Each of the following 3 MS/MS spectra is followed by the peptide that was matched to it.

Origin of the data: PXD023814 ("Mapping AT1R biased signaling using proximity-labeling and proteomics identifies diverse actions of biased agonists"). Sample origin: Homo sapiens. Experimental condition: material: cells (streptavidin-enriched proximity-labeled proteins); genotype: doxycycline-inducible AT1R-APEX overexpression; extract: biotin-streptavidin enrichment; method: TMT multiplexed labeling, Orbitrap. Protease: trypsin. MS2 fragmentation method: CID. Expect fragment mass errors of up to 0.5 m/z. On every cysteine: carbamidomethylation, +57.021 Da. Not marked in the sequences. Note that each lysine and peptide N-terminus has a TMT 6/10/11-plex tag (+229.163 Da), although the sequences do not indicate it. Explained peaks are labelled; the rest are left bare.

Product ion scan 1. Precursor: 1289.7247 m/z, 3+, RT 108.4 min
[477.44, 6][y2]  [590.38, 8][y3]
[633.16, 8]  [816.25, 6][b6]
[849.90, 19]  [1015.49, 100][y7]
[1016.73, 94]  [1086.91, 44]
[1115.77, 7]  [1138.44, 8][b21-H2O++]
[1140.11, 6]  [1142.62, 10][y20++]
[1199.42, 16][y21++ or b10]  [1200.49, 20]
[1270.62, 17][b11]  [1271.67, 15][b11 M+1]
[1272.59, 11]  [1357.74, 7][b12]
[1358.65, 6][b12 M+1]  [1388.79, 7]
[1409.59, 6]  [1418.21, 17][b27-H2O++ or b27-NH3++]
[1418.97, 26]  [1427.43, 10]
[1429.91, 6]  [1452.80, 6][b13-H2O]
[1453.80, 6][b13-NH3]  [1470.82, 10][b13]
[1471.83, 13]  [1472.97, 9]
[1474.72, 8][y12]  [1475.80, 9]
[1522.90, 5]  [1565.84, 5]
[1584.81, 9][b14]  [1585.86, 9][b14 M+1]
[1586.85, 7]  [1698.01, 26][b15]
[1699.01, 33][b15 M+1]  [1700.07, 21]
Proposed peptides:
  EATTLANGVLASLNLPAAIEDVSGDTVPQSILTK, probability 0.90
From protein: Programmed cell death 6-interacting protein (PDCD6IP, Q8WUM4)

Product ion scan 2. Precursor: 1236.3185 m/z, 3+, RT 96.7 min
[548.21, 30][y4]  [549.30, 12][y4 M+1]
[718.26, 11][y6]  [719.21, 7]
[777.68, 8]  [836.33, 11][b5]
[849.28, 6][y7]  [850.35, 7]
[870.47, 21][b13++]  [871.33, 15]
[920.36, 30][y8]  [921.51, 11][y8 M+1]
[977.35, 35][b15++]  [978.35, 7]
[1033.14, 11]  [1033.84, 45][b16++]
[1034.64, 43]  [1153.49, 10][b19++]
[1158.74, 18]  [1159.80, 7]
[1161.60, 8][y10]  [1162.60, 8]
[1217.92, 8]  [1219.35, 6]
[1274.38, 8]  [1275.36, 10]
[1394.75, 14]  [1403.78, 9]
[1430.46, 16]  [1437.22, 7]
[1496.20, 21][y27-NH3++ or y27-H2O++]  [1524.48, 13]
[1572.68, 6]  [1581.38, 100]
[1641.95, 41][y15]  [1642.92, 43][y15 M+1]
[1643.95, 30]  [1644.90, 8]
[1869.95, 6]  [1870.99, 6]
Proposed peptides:
  LQVEHPCTEMVADVNLPAAQLQIAMGIPLYR, probability 0.90
From protein: Acetyl-CoA carboxylase 1 (ACACA, Q13085)

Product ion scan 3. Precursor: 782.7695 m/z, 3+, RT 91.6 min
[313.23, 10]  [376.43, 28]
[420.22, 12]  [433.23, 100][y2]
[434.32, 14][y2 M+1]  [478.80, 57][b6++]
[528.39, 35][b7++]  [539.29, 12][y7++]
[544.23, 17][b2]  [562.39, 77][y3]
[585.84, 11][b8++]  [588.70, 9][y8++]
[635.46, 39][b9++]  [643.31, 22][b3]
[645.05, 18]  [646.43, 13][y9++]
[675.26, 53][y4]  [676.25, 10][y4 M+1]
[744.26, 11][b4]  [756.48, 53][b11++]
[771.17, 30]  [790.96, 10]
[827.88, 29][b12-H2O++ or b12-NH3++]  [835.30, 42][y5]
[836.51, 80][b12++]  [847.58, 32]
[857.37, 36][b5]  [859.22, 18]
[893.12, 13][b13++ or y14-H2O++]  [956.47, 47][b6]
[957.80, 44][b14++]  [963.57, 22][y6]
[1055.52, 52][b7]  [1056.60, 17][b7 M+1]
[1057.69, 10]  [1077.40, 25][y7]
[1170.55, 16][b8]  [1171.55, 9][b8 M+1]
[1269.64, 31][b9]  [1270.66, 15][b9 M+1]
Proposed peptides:
  QWVTLVVDVNQCLEGK, probability 0.99
From protein: Ras GTPase-activating-like protein IQGAP2 (IQGAP2, Q13576)